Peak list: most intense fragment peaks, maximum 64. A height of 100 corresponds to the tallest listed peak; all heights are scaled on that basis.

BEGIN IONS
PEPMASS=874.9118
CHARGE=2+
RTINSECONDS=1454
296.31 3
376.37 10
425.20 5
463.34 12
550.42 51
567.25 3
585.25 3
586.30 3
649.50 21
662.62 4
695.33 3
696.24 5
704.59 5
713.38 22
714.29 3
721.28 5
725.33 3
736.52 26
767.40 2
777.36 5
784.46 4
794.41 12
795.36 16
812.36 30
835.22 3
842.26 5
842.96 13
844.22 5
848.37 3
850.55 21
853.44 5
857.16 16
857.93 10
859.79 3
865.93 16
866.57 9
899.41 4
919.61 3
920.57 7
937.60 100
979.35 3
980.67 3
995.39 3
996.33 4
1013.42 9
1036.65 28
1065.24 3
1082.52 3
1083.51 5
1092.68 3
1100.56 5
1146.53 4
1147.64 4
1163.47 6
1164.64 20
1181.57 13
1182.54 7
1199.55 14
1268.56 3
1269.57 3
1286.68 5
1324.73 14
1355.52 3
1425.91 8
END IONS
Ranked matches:
1) C[Carbamidomethyl]YTC[Carbamidomethyl]QVSNSVSSK[TMT6plex]: 99%
Monoisotopic mass: 1747.8072 Da
Precursor error: +1.0 ppm
Explained intensity: 80%
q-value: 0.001
Marked peaks: y7 = 937.60 | y3 = 550.42 | b6 = 812.36 | y8 = 1036.65 | y5 = 736.52 | b5 = 713.38 | y6 = 850.55 | y4 = 649.50 | y9 = 1164.64 | b6-NH3 = 795.36 | prec-H2O^2 = 865.93 | b10 = 1199.55 | y10 = 1324.73 | b10-H2O = 1181.57 | y2 = 463.34 | b6-H2O = 794.41 | y1 = 376.37 | b8 = 1013.42 | y11 = 1425.91 | y7-NH3 = 920.57 | b9-NH3 = 1083.51 | b5-NH3 = 696.24 | b9 = 1100.56 | b3 = 425.20 | b11 = 1286.68 | a6 = 784.46 | y9-NH3 = 1147.64 | b7 = 899.41 | b8-NH3 = 996.33 | b12-H2O = 1355.52 | b8-H2O = 995.39 | b4 = 585.25 | b9-H2O = 1082.52 | b5 13C = 714.29 | y7-H2O = 919.61 | b11-H2O = 1268.56 | b4-H2O = 567.25 | b5-H2O = 695.33 | a2 = 296.31

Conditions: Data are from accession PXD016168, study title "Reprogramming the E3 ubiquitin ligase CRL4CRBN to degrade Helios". The sample was obtained from Homo sapiens. Urea lysis, reduction/alkylation, methanol/chloroform precipitation, LysC/trypsin digestion, TMT 11-plex labelling, high-pH reversed-phase fractionation into 24 pooled fractions; nanoLC 190 min gradient on Orbitrap Fusion Lumos. The sample: run type: fraction series; strain: Jurkat; material: cells; health: T-cell acute lymphoblastic leukemia cell line; time: 4 hours; tmt channels: vehicle (DMSO) x3, ALV1 1 µM, ALV2 1 µM; fraction: 17. Cleaved with trypsin. Precursors were fragmented using CID; instrument: Orbitrap Fusion Lumos. Fragments were measured at unit resolution, so match them within 0.5 m/z.